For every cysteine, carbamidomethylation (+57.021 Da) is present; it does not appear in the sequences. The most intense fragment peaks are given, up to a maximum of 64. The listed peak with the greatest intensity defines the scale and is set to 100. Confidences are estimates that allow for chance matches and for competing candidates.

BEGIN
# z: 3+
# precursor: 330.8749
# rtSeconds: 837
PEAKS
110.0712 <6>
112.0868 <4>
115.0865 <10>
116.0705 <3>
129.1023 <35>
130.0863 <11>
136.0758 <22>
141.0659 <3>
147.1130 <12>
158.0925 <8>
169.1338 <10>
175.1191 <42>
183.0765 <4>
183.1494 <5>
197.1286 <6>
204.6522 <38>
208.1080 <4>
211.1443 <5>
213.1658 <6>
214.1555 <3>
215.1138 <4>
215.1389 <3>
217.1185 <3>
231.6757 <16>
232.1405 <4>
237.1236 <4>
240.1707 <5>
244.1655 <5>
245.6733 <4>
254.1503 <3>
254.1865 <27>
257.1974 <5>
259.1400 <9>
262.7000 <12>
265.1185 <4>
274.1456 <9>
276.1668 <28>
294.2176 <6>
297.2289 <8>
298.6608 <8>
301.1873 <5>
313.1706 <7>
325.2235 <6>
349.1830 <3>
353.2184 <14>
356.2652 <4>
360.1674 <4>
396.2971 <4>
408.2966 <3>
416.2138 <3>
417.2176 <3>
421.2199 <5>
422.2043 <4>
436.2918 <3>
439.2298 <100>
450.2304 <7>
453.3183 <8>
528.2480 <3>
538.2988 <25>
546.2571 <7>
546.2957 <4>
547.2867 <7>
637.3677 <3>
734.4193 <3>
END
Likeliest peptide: KKPVVYTR (99%)
Modifications: none
Chemical formula: C46H79N13O11
Monoisotopic mass: 989.6022 Da
Precursor mass error: +0.7 ppm
Explained intensity: 53%
Bond coverage: 6 of 7
Taxon: Homo sapiens
Order taken from the database: none
Annotation: y1 = 175.1191; y2 = 276.1668; y3 = 439.2298; y4 = 538.2988; y5 = 637.3677; y6 = 734.4193; b2 = 257.1974; b2(2+) = 129.1023; b4 = 453.3183; y1-NH3 = 158.0925; y2-NH3 = 259.1400; y3-H2O = 421.2199; y3-NH3 = 422.2043; b2-NH3 = 240.1707; b4-NH3 = 436.2918; int. PV-CO = 169.1338; int. PV = 197.1286; int. YT-CO = 237.1236; int. YT = 265.1185; int. KPV = 325.2235; imm(R-NH3) = 112.0868; imm(Y) = 136.0758

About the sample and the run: The material is from Homo sapiens. Sample details: clinical group: histologically normal; time: adult; material: rectum; extract: SDS-PAGE gel protein fractionation; method: gel fractionation, LTQ Orbitrap Elite; fraction: 19. The proteins were cleaved with trypsin. Which fragmentation method? HCD.